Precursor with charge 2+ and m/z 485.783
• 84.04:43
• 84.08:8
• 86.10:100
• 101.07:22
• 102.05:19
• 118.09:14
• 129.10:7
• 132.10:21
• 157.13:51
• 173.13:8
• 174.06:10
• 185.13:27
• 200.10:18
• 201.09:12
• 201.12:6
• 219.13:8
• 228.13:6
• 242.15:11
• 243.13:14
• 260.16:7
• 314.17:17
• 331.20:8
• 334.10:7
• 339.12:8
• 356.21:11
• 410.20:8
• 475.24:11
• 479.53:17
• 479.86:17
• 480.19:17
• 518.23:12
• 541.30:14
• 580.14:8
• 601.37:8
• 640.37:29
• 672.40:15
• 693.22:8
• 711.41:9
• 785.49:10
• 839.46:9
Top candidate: ILAQDVAQL
Probability: 0.45
Alternative assignments: QVAELVAQL (confidence 0.40); anything else (confidence 0.15)
Precursor neutral mass: 969.551 Da
Matched peaks for the leading candidate: imm L/I = 86.10, imm Q-NH3 = 84.04, b6+ = 640.37, imm Q = 101.07, y1+ = 132.10, y3-NH3+ = 314.17, y2-NH3+ = 243.13, b5+ = 541.30, y2-H2O+ = 242.15, b8+ = 839.46, b7+ = 711.41, y3+ = 331.20, y2+ = 260.16

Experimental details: Species sampled: Homo sapiens. Sample conditions: run type: fraction series; strain: SK-N-MC expressing HLA-A*02:01; material: cells; health: Ewing sarcoma; treatment: interferon gamma; dose: 100 IU/mL; time: 24 h; extract: HLA class I peptides (bb7.2 immunoprecipitation); fraction: 4. No protease step here; the peptides were measured undigested. Acquired on Orbitrap Fusion with HCD.